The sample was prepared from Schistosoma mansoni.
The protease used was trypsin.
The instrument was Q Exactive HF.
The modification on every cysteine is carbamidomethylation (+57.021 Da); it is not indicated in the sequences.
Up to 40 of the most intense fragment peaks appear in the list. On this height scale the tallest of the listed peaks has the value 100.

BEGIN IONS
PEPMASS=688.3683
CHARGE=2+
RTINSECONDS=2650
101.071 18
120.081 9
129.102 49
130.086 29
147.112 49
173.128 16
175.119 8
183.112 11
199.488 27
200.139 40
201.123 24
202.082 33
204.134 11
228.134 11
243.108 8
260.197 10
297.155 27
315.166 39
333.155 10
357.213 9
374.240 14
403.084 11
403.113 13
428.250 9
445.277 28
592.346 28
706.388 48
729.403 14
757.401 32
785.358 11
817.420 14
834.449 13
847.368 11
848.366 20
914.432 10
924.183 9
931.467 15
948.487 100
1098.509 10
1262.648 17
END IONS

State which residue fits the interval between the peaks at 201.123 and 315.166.
The two peaks differ by 114.043; this matches asparagine (N), residue mass 114.043.

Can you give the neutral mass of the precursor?
It is 1374.722 Da, since (m/z − 1.00728) × 2 gives that value.

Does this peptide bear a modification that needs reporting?
No modification to report.

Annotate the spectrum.
imm Q 101.071
imm F 120.081
y(1)-H2O 129.102
y(1)-NH3 130.086
y(1) 147.112
a(2) 173.128
b(2)-H2O 183.112
internal NL-CO 200.139
b(2) 201.123
internal SN 202.082
internal NL 228.134
internal NQ 243.108
y(2) 260.197
b(3)-H2O 297.155
b(3) 315.166
internal NFA 333.155
y(3)-NH3 357.213
y(3) 374.240
b(4) 428.250
y(4) 445.277
y(5) 592.346
y(6) 706.388
y(7)-NH3 817.420
y(7) 834.449
b(8)-NH3 914.432
b(8) 931.467
y(8) 948.487
y(11) 1262.648

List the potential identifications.
ISNLNQNFANIK [high]